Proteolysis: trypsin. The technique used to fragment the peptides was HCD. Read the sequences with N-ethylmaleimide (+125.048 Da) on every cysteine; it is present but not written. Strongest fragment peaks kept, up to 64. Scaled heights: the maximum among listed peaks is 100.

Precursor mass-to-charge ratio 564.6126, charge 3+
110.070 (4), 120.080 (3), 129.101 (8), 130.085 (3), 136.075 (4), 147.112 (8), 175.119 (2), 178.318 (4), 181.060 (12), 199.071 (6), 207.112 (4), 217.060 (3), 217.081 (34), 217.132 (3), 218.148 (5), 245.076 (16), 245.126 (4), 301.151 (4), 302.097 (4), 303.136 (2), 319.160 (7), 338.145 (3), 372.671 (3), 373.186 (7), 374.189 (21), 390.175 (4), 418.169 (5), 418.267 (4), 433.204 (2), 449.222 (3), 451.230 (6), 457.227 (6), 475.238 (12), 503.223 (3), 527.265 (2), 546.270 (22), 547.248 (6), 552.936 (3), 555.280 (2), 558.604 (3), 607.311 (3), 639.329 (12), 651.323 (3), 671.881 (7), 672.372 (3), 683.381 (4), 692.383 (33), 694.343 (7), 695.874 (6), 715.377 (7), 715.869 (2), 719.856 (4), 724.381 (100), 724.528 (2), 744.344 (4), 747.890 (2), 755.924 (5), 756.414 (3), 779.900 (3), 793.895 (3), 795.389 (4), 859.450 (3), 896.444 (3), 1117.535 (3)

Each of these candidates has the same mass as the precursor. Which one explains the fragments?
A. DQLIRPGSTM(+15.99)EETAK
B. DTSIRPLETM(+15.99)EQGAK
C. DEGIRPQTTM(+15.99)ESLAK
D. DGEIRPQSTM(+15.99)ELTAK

C
Matching b and y ions: 2 for A, 3 for B, 12 for C and 6 for D.

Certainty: confident, 99%
Fragment annotation:
| m/z | ion |
|---|---|
| 129.10 | y1-H2O |
| 130.09 | y1-NH3 |
| 147.11 | y1 |
| 217.08 | a2 |
| 218.15 | y2 |
| 245.08 | b2 |
| 302.10 | b3 |
| 418.27 | y4 |
| 449.22 | b8²⁺ |
| 558.60 | prec-H2O³⁺ |
| 639.33 | y11²⁺ |
| 692.38 | y13-CH4SO²⁺ |
| 694.34 | y6 |
| 695.87 | y12²⁺ |
| 715.38 | y13-H2O²⁺ |
| 715.87 | y13-NH3²⁺ |
| 724.38 | y13²⁺ |
| 779.90 | y14-H2O²⁺ |
| 795.39 | y7 |
| 896.44 | y8 |